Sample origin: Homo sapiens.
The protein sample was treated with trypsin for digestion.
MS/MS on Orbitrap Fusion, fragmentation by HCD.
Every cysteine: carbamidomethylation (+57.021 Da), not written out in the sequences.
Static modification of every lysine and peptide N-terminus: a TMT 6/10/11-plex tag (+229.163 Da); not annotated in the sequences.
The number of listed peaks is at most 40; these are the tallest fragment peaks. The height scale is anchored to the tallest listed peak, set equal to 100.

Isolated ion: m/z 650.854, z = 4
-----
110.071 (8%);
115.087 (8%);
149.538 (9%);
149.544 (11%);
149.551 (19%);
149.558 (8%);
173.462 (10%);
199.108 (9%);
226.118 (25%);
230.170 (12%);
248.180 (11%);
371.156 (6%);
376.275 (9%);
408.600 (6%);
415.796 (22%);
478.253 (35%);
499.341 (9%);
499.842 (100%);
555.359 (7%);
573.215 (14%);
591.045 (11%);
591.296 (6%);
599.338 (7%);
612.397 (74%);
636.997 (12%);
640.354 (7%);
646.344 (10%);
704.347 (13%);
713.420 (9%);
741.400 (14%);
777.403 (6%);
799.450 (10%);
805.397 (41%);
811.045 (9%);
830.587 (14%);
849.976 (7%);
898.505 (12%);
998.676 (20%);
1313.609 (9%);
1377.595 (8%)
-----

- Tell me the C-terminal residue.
  K, lysine.

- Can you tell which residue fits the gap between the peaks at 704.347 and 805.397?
  Gap 101.050: threonine (T), residue mass 101.048.

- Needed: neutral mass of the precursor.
  2599.387 Da, obtained as 4 × (m/z − 1.00728).

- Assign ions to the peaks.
  376.275: y1 +K, 830.587: y3 +PK, 415.796: y3++, 998.676: y5 +PA, 499.842: y5++, 612.397: y7++ +PQ, 408.600: y7+++, 713.420: y9++ +SD, 799.450: y11++ +GD, 849.976: y12++ +T, 898.505: y13++ +P, 599.338: y13+++, 478.253: b2 +TM(+15.99), 704.347: b4 +PE, 805.397: b5 +T, 1377.595: b11, 555.359: y6-NH3++, 640.354: b4-CH4SO, 741.400: b5-CH4SO, 1313.609: b11-CH4SO, 777.403: a5, 646.344: precursor-H2O++++, 199.108: TP internal, 226.118: PQ internal, 371.156: PTGD internal, 573.215: PTGDSD internal, 230.170: intact tag

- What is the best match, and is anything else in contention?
  TM(+15.99)PETPTGDSDPQPAPKK 99%

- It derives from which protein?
  Sperm protein associated with the nucleus on the X chromosome B1 (SPANXB1, Q9NS25), residues 30 to 47.

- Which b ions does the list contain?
  b2, b4, b5 and b11.